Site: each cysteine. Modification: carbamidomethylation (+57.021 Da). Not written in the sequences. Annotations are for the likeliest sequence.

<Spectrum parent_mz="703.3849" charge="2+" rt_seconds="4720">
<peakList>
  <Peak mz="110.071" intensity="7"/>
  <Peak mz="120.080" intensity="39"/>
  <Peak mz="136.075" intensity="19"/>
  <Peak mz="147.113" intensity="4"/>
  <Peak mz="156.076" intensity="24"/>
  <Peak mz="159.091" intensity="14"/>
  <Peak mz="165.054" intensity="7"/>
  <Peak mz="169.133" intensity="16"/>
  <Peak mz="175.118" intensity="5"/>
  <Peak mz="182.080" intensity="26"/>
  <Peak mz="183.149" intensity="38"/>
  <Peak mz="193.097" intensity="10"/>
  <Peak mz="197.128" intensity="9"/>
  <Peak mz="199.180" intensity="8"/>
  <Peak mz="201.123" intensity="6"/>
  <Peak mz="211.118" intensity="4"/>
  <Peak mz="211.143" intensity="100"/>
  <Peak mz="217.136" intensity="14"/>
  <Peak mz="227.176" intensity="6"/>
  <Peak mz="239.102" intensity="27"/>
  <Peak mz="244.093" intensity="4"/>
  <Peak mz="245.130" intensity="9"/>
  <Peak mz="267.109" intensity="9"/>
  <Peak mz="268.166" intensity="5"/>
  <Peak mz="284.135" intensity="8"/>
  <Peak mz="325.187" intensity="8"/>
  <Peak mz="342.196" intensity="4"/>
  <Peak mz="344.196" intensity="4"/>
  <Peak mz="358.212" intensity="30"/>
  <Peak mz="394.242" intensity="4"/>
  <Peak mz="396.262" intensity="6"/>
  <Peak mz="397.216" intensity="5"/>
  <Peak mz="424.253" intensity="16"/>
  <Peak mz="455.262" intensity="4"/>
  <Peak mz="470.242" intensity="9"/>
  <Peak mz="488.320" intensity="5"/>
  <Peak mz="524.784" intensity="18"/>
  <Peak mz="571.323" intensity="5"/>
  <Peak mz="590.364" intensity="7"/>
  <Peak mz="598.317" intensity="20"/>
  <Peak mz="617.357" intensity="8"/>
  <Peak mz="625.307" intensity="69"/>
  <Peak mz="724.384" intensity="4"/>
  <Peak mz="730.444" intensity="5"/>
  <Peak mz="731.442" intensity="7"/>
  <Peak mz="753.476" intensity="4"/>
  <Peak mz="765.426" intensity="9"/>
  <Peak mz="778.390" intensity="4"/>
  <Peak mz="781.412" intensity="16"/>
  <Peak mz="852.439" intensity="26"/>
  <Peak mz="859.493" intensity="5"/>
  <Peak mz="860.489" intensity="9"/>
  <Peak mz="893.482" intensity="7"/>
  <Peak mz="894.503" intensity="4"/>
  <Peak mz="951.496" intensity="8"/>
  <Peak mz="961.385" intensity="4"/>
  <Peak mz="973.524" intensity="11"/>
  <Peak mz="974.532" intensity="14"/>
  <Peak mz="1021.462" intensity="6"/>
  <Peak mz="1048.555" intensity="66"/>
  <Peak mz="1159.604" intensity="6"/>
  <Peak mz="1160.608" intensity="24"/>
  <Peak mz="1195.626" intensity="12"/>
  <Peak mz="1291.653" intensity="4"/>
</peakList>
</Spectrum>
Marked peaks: no ion series assigned
Matches: unidentified

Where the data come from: Source organism: Homo sapiens. Sample details: material: colon biopsy tissue; clinical group: severe ulcerative colitis; treatment: none (no infliximab history). Cleavage enzyme: trypsin. Instrument = Orbitrap Exploris 480; fragmentation = HCD.